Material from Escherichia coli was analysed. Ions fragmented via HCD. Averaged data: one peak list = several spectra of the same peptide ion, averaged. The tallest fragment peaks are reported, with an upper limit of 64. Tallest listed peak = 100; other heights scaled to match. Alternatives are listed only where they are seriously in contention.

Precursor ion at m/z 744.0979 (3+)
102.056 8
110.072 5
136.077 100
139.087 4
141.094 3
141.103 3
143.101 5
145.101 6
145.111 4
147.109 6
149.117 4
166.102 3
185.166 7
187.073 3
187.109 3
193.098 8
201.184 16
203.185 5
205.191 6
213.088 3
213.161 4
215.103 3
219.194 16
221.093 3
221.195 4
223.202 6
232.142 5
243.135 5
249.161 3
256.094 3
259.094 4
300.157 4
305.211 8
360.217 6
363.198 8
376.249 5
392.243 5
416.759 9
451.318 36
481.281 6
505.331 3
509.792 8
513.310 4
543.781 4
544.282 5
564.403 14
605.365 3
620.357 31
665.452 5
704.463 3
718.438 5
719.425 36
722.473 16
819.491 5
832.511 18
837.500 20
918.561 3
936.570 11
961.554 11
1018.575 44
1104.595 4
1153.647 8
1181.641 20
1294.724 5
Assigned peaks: 451.318 -> y1 | 564.403 -> y2 | 665.452 -> y3 | 722.473 -> y4 | 837.500 -> y5 | 936.570 -> y6 | 392.243 -> b1 | 505.331 -> b2 | 620.357 -> b3 | 719.425 -> b4 | 832.511 -> b5 | 961.554 -> b6 | 1018.575 -> b7 | 1181.641 -> b8 | 1294.724 -> b9 | 704.463 -> y4-H2O | 819.491 -> y5-H2O | 918.561 -> y6-H2O | 1153.647 -> a8 | 185.166 -> int(VL-CO) | 187.073 -> int(EG) | 187.109 -> int(DV-CO) | 193.098 -> int(GY-CO) | 213.161 -> int(VL) | 215.103 -> int(DV) | 221.093 -> int(GY) | 243.135 -> int(LE) | 300.157 -> int(LEG) | 102.056 -> E immonium | 136.077 -> Y immonium | 305.211 -> tag ion
Rank 1: (+304.21)-SLDVLEGYLVDGTLK(+304.21) (confident, 99%)
Mods: an iTRAQ 8-plex tag on the N-terminus and an iTRAQ 8-plex tag on K15
Chemical formula: C87[13C]14H168N22[15N]2O31
Theoretical neutral mass: 2229.2718 Da
From protein: Uncharacterized GST-like protein YibF (yibF, P0ACA1)
Species: Escherichia coli